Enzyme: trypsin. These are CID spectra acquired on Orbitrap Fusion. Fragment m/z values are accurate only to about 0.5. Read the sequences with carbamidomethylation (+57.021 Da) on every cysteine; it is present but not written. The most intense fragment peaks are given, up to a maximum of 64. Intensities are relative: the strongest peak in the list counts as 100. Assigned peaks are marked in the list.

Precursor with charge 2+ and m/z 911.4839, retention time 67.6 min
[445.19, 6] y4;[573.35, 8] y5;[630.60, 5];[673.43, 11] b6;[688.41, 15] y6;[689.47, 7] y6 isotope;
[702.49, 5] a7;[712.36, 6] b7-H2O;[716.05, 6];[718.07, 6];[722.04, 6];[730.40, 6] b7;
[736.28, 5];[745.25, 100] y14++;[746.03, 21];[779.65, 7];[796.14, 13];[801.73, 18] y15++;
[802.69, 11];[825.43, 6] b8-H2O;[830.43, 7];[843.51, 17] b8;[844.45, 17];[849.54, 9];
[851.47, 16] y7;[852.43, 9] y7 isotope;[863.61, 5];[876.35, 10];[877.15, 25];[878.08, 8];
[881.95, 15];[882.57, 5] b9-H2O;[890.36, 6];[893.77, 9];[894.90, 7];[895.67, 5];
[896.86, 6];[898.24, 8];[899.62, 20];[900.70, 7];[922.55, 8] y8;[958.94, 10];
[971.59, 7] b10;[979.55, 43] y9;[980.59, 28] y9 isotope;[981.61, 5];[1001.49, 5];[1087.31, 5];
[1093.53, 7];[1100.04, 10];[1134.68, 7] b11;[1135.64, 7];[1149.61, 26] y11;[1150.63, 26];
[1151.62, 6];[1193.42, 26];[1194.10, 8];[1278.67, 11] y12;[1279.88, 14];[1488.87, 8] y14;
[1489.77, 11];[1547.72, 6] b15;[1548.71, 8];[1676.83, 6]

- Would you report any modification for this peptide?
  No modifications to list.

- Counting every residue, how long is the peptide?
  Residues: 17.

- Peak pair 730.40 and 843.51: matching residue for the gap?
  Measured gap 113.11 versus residue mass 113.08: a match to leucine or isoleucine (L/I).

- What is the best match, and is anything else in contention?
  GYLPIEGIGAYDQAVQK - firm, 99%

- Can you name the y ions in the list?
  y4, y5, y6, y7, y8, y9, y11, y12, y14 and y15.